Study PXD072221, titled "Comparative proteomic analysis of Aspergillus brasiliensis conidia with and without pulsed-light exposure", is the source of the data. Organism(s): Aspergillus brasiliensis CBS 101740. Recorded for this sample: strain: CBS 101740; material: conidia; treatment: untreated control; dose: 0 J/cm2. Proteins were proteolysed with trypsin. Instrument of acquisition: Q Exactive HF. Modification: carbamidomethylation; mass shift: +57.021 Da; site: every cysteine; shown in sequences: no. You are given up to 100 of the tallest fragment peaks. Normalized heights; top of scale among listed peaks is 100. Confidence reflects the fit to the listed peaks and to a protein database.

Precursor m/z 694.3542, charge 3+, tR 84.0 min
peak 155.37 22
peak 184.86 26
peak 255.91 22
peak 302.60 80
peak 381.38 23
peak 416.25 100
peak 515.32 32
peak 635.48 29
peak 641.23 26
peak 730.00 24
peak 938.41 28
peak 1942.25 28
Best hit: M(ox)SSFGDILALSDVVDVPTAK
How sure: 60%
Observed mass: 2080.041 Da
Assigned peaks: 416.25 y4, 515.32 y5, 641.23 b6, 938.41 b9